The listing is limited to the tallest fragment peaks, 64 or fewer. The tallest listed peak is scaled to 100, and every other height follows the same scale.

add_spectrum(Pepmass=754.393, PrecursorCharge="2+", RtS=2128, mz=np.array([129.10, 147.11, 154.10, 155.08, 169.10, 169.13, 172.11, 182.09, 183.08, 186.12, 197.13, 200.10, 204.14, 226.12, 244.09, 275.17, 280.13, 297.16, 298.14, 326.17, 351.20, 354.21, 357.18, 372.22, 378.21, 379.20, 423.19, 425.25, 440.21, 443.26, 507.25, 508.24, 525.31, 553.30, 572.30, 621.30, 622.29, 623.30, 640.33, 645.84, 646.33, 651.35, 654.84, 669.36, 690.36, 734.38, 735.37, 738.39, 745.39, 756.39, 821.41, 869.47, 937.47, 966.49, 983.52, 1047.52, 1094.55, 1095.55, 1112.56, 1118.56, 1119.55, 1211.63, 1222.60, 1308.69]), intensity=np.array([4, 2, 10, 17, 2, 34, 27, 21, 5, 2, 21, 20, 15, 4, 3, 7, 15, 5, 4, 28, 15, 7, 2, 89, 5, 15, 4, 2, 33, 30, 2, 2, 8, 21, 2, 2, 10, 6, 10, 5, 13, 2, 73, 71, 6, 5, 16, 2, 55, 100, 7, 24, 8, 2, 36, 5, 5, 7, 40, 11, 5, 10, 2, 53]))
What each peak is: y1 +K 147.11; y2 +G 204.14; y3 +A 275.17; y4 +P 372.22; y5 +A 443.26; y6 +E 572.30; y7 +P 669.36; y8 +S 756.39; y9 +I 869.47; y10 +N 983.52; y11 +E 1112.56; y12 +V 1211.63; y13 +P 1308.69; y13^2+ 654.84; y14^2+ +A 690.36; b2 +QA 200.10; b3 +P 297.16; y1-H2O 129.10; y2-H2O 186.12; y4-H2O 354.21; y7-H2O 651.35; y8-H2O 738.39; y10-NH3 966.49; y11-H2O 1094.55; y13-H2O^2+ 645.84; y13-NH3^2+ 646.33; b2-H2O 182.09; b2-NH3 183.08; b3-NH3 280.13; b4-H2O 378.21; b4-NH3 379.20; b5-H2O 507.25; b5-NH3 508.24; b6-H2O 621.30; b6-NH3 622.29; b7-H2O 734.38; b7-NH3 735.37; b8-H2O 821.41; b10-H2O 1047.52; a2 172.11; p-H2O^2+ 745.39; int. AP 169.10; int. PV-CO 169.13; int. PV 197.13; int. PAG 226.12; int. EN 244.09; int. PEA 298.14; int. PVE 326.17; int. ENI 357.18; int. PVEN 440.21; int. PVENI 553.30; int. PVENIS 640.33; y11-H2O isotope 1095.55
Proposed peptide: QAPVENISPEAPAGK (prob. 0.99)
Source protein: Uncharacterized protein C19orf44 (C19orf44, Q9H6X5) | Protein positions: 178-192 | Residues the ladder does not order: none

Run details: Derived from Homo sapiens. Protease used: trypsin. The peptide ions were fragmented by HCD.